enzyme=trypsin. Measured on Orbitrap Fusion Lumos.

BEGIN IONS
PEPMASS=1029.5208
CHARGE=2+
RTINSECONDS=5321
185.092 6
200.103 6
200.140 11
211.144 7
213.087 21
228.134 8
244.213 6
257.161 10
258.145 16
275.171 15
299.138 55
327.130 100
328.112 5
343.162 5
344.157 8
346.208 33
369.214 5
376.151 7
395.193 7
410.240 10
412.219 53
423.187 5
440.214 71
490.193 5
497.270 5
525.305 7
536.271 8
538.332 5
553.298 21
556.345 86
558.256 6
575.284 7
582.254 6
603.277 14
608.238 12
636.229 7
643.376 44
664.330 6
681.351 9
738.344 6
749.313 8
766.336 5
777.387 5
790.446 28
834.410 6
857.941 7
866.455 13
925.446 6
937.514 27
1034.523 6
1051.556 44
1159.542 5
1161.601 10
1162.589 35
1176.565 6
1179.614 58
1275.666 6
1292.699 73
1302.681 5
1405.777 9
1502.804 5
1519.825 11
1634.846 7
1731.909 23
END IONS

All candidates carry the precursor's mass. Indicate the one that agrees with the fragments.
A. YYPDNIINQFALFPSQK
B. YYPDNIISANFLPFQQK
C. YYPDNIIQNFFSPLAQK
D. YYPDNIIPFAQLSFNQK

It's C: YYPDNIIQNFFSPLAQK. In terms of matched b and y ions, the counts are 12 for A, 10 for B, 16 for C and 10 for D.

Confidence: very strong, 99%
Fragment assignments: y2 at 275.171, y3 at 346.208, y5 at 556.345, y6 at 643.376, y7 at 790.446, y8 at 937.514, y9 at 1051.556, y10 at 1179.614, y11 at 1292.699, y12 at 1405.777, y13 at 1519.825, y14 at 1634.846, y15 at 1731.909, y15++ at 866.455, b2 at 327.130, b6 at 766.336, y2-H2O at 257.161, y2-NH3 at 258.145, y9-NH3 at 1034.523, y10-H2O at 1161.601, y10-NH3 at 1162.589, y11-NH3 at 1275.666, y13-NH3 at 1502.804, y15-NH3++ at 857.941, b5-NH3 at 636.229, b6-NH3 at 749.313, a2 at 299.138, a6 at 738.344, int(SP) at 185.092, int(AQ) at 200.103, int(NI-CO) at 200.140, int(PL) at 211.144, int(PD) at 213.087, int(NI) at 228.134, int(DNI) at 343.162, int(SPLA) at 369.214, int(YPD) at 376.151, int(PLAQ) at 410.240, int(PDNI) at 440.214, int(YPDN) at 490.193, int(PDNII) at 553.298, int(PDNIIQ) at 681.351